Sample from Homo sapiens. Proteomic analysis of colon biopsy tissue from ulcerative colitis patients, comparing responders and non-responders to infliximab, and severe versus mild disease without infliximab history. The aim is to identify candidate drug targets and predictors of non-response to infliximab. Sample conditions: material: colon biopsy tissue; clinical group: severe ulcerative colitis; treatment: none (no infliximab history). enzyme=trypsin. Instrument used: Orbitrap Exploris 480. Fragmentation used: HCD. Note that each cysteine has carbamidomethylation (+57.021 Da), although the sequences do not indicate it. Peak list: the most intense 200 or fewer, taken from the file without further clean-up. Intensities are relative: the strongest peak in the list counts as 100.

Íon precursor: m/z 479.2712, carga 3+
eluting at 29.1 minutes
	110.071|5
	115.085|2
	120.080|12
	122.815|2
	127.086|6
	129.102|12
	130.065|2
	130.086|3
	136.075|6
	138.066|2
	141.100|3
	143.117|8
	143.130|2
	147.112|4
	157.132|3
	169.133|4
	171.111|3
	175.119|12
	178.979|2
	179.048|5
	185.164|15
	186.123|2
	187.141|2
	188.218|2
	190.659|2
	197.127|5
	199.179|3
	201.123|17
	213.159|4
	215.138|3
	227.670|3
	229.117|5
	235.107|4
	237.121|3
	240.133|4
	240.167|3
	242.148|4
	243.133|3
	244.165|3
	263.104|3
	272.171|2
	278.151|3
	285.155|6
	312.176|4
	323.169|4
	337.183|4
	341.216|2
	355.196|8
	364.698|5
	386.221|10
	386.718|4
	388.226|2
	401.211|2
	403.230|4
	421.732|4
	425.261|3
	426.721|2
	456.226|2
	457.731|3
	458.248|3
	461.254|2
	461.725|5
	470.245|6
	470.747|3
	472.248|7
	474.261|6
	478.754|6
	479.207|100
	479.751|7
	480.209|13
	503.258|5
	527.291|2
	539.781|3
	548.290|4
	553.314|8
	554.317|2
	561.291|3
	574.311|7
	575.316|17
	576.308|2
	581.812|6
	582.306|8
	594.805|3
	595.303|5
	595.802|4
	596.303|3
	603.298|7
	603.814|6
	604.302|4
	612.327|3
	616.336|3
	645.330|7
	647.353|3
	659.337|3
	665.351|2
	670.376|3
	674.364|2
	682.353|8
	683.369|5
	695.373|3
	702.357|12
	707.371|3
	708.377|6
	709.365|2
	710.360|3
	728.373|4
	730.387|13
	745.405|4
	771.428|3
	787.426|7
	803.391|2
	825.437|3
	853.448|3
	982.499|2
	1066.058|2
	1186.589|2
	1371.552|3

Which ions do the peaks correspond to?
175.119 -> y1 +R, 312.176 -> y2 +H, 425.261 -> y3 +I, 553.314 -> y5 +GA, 682.353 -> y6 +E, 853.448 -> y7 +K(carb), 982.499 -> y8 +E, 548.290 -> y9^2+ +I, 612.327 -> y10^2+ +Q, 213.159 -> b2 +VL, 341.216 -> b3 +Q, 539.781 -> y9-NH3^2+, 603.814 -> y10-NH3^2+, 185.164 -> a2, 110.071 -> Imm-H, 554.317 -> y5 isotope

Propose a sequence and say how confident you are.
VLQIEK(carb)EGAIHR, probability 0.90

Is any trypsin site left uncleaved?
Count: 0.

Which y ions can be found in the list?
y1, y2, y3, y5, y6, y7, y8, y9 and y10.

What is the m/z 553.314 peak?
The peak at m/z 553.314 is y5: the last 5 residues (GAIHR), charge 1+.